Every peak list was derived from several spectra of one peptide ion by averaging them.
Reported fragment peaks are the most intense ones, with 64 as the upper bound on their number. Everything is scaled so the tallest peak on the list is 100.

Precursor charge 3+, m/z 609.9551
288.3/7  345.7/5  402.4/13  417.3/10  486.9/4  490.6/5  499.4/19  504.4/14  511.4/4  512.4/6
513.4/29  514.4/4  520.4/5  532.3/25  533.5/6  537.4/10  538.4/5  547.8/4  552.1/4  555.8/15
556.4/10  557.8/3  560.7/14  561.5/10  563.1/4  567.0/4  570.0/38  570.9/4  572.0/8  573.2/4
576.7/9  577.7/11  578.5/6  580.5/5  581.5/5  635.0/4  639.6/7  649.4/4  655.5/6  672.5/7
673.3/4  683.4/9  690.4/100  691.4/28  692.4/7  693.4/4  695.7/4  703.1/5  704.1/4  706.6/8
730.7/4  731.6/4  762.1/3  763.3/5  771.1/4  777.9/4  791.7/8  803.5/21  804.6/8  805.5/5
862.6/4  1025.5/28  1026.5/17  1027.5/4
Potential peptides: {"VFDRDGDGYISADELR": 0.99}
Mods: none
From protein: Calmodulin (CAM, P62203)
Location: 92-107
Fragment assignments: 288.3 = y2 | 402.4 = y7^2 | 417.3 = y3 | 504.4 = b9-H2O^2 | 512.4 = y9^2 | 513.4 = b9^2 | 532.3 = y4 | 533.5 = y4 M+1 | 570.0 = y10^2 or b10^2 | 690.4 = y6 | 691.4 = y6 M+1 | 771.1 = b14^2 | 803.5 = y7 | 804.6 = y7 M+1 | 1025.5 = b9 | 1026.5 = b9 M+1

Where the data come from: Species of origin: Plasmodium falciparum. Peptides were fragmented with CID. Expect fragment mass errors of up to 0.5 m/z.